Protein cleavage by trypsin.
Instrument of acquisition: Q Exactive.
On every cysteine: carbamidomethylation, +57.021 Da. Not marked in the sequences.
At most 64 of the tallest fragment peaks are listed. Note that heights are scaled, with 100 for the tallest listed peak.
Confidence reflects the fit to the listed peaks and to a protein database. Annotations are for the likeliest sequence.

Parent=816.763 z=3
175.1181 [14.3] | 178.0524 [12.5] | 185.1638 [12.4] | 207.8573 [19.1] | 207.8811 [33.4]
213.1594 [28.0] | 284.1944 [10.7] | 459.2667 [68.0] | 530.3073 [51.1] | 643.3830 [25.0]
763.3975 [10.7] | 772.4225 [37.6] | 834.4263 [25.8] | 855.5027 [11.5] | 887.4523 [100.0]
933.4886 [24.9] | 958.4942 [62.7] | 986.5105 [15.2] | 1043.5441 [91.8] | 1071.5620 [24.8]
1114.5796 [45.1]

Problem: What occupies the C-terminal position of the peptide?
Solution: That is arginine (R).

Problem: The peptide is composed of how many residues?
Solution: 25 amino acid residues.

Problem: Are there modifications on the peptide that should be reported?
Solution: No.

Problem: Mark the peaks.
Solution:
y8 887.4523
y10 1043.5441
y4 459.2667
y5 530.3073
y11 1114.5796
y7 772.4225
b2 213.1594
b8 834.4263
y6 643.3830
b9 933.4886
y9 986.5105
y1 175.1181
a2 185.1638
b3 284.1944
b7 763.3975

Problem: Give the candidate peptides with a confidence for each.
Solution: LVASTYQAVSGSGLAGVDELAGQVR [0.99]